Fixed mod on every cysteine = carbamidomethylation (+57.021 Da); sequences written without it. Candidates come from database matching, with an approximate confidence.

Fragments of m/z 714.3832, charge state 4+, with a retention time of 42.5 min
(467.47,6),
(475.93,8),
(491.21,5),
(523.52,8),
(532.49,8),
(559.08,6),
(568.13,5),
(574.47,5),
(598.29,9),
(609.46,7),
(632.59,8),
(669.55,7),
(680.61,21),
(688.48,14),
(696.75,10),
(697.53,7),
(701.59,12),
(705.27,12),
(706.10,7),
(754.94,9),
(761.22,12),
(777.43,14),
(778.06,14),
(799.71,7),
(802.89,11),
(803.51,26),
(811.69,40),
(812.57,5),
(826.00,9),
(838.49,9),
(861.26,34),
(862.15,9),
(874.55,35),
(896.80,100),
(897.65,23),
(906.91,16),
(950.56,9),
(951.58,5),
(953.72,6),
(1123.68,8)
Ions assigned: y10++ 632.59 | y12++ 761.22 | y13++ 811.69 | y14++ 861.26 | y14+++ 574.47 | y15++ 896.80 | y15+++ 598.29 | y19++ 1123.68 | y23+++ 874.55 | b6 609.46 | b9 950.56 | b9++ 475.93 | b10++ 532.49
ID: HPGFAVLNNIAVTQEGRPLFENRFK
Confidence: confident
PTMs: none
Chemical formula: C130H200N38O35
Precursor mass error: -0.0 ppm
Intensity explained: 50%
Species: Bacillus subtilis

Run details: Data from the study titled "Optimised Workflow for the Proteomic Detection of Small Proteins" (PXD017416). Organism: Bacillus subtilis subsp. subtilis str. 168. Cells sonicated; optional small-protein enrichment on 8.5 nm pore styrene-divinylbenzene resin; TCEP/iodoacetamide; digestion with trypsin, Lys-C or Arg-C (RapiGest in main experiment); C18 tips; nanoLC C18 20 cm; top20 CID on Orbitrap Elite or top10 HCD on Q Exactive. Sample details: strain: 168 trp+; material: cells (intracellular proteins); extract: Lys-C digest; method: LTQ Orbitrap Elite, CID. Cleavage enzyme: trypsin. Fragmentation method: CID. Fragment m/z values are accurate only to about 0.5.